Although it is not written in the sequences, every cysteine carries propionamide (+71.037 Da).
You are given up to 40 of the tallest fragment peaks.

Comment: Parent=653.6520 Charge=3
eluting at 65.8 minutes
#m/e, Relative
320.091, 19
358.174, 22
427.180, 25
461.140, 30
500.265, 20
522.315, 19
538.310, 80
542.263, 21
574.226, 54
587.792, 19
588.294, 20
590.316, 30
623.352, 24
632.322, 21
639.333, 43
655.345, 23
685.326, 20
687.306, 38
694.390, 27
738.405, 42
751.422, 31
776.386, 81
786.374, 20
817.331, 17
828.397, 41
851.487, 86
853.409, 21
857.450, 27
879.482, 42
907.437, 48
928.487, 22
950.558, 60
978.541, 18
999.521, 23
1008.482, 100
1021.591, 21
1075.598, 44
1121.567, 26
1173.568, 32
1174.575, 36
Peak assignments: {"y_5": 623.352, "y_6 +A": 694.390, "y_7 +Y": 857.450, "y_8 +A": 928.487, "y_9 +A": 999.521, "y_9++": 500.265, "y_10 +C": 1173.568, "b_5": 574.226, "b_6 +I": 687.306, "b_7 +V": 786.374, "y_10 isotope": 1174.575}
ID: [Formyl]-IEGDMIVCAAYAHELPK
Match probability: 0.85
Calculated mass: 1957.9278 Da
Mass error: +3.3 ppm
Matched intensity: 23%
Backbone bonds with an ion: 8 of 16
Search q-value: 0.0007
Protein's organism: Homo sapiens
Measured neutral mass: 1957.934 Da
Order taken from the database: I1-M5, H13-K17

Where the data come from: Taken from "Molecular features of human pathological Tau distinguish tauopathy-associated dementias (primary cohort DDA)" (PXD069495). The origin of the sample is Homo sapiens. Recorded for this sample: material: cerebral cortex; clinical group: chronic traumatic encephalopathy; extract: sarkosyl-insoluble fraction. Digestion was done with trypsin. MS instrument: timsTOF Pro.